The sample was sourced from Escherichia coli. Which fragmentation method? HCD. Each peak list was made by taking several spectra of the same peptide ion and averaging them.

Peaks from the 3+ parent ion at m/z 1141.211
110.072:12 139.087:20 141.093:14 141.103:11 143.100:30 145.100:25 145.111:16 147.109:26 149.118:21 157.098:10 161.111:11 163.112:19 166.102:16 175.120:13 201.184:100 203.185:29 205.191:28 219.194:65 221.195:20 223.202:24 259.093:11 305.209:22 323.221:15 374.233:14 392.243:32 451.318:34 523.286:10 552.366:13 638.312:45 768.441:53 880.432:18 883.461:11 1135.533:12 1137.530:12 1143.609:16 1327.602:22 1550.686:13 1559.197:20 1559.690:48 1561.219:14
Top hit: (itraq8)-SMDLEQEC(cam)EQLREELNETN(deam)SETK(itraq8) (90%)
Molecular formula: C125[13C]14H229N37[15N]2O56S2; Calculated mass: 3420.6122 Da
Marked peaks: 305.209 [whole tag]; 392.243 [b1]; 451.318 [y1]; 523.286 [b2]; 552.366 [y2]; 638.312 [b3]; 768.441 [y4]; 880.432 [b5]; 883.461 [y5]; 1135.533 [precursor-NH3+++]; 1137.530 [b7]; 1327.602 [b19++]